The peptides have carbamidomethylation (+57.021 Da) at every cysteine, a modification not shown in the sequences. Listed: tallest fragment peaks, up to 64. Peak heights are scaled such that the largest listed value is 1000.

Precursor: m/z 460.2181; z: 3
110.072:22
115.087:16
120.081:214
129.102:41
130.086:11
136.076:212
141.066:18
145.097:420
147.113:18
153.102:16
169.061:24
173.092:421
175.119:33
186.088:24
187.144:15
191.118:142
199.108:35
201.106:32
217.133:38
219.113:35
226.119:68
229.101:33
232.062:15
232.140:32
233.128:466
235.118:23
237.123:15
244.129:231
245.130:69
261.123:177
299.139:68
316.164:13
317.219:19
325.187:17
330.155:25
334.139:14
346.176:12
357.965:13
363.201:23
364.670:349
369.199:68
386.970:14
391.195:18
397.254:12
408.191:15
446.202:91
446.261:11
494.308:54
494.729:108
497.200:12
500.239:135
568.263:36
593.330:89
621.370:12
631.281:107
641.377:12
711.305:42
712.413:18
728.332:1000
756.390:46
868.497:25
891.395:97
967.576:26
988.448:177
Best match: TAAFPYPMMHGR
Est. probability: 0.99
Mods: none | Calculated mass: 1377.6322 Da | Bond coverage: 10 of 11 | Protein match: UPF0461 protein C5orf24 (C5orf24, Q7Z6I8) | Stretches of unproven order: T1-A2
Ion assignments: y1 (175.119), y2 (232.140), y3 (369.199), y4 (500.239), y5 (631.281), y6 (728.332), y6^2 (364.670), y7 (891.395), y7^2 (446.202), y8 (988.448), y8^2 (494.729), y9^2 (568.263), b2 (173.092), b3 (244.129), b4 (391.195), y6-17 (711.305), b3-18 (226.119), a2 (145.097), a4 (363.201), int(AF-28) (191.118), int(PM-28) (201.106), int(FP-28) (217.133), int(AF) (219.113), int(PM) (229.101), int(PY-28) (233.128), int(FP) (245.130), int(PY) (261.123), int(AFP) (316.164), int(FPY) (408.191), int(PMMH) (497.200), immonium H (110.072), immonium F (120.081), immonium Y (136.076)

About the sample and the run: Sample: Homo sapiens. Fragmentation by HCD.